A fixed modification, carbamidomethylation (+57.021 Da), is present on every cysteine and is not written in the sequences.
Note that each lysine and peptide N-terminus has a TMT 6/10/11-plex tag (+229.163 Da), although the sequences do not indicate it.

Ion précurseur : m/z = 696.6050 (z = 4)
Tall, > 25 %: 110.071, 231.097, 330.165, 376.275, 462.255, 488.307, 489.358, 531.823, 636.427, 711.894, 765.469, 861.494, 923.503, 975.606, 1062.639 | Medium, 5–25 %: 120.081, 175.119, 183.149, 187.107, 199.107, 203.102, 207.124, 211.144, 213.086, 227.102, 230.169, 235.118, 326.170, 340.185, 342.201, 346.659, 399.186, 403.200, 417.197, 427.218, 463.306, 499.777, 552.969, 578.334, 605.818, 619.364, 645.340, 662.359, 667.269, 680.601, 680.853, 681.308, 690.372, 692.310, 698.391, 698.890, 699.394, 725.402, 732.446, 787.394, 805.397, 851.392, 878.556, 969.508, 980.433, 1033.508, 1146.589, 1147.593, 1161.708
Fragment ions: 175.119 [y1 +R] | 667.269 [y5] | 851.392 [y7 +AL] | 980.433 [y8 +E] | 681.308 [y11²⁺ +PHF] | 619.364 [b3 +FLE] | 732.446 [b4 +L] | 861.494 [b5 +E] | 499.777 [b6²⁺ +H] | 605.818 [b8²⁺ +PD] | 662.359 [b9²⁺ +L] | 711.894 [b10²⁺ +V] | 552.969 [b12³⁺ +PH] | 787.394 [y7-CH4SO] | 417.197 [y7-H2O²⁺] | 680.601 [prec-CH4SO⁴⁺] | 326.170 [int. PDL] | 330.165 [int. LDT] | 110.071 [immonium H] | 120.081 [immonium F] | 230.169 [tag ion] | 680.853 [prec-CH4SO⁴⁺ isotope]
Top candidate: FLELEHPDLVPHFEALDTM(+15.99)ER (confidence 0.99)
Modified residues: oxidation on M19
Mass error: +2.5 ppm
Matched intensity: 27%
Cleavages seen: 12 of 20
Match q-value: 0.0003
Precursor neutral mass: 2782.391 Da

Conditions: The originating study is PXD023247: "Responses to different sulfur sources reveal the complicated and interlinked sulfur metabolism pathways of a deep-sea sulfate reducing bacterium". Derived from Oceanidesulfovibrio marinus. Sample details: run type: fraction series; strain: CS1; material: cells. Digestion was done with trypsin. Spectra were acquired by HCD fragmentation; the instrument was Q Exactive Plus.